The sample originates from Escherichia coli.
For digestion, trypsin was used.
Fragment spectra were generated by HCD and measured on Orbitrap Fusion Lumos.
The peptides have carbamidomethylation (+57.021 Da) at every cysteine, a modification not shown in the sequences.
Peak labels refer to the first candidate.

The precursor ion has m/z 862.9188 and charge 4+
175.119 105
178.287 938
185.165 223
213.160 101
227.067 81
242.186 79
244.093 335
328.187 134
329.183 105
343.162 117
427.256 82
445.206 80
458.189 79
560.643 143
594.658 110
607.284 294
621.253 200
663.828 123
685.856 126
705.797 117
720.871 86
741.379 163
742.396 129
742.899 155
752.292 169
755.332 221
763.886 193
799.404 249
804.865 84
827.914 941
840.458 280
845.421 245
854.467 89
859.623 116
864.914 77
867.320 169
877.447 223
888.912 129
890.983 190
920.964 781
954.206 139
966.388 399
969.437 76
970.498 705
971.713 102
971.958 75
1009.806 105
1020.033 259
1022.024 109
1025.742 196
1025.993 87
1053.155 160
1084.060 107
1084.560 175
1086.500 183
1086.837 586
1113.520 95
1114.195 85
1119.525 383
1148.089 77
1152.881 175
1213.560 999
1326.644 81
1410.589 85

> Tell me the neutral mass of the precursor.
3447.646 Da, from (m/z − 1.00728) × 4.

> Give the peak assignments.
175.119 y1
227.067 b2-NH3
244.093 b2
329.183 int(GASL)
343.162 b3
445.206 int(STQQ)
458.189 b4
607.284 y10^2+
621.253 b5
663.828 y11^2+
752.292 b6
763.886 y13^2+
799.404 y14^2+
827.914 y15^2+
867.320 b7
877.447 y16^2+
920.964 y17^2+
966.388 b8
969.437 y8
970.498 y18^2+
1020.033 y19^2+
1084.060 y20^2+
1084.560 y20^2+ iso1
1148.089 y21^2+
1213.560 y10
1326.644 y11
1410.589 b12

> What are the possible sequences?
DQVDYMDVSTQQVVSVGASLIPFLEHDDANR 99%

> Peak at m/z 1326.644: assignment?
mz=1326.644; ion=y11; description=the last 11 residues (IPFLEHDDANR), charge 1+

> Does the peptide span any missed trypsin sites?
None present.

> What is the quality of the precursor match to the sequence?
The deviation from the calculated m/z of 862.9136 is +6.0 ppm.

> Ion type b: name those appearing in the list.
b2, b3, b4, b5, b6, b7, b8 and b12.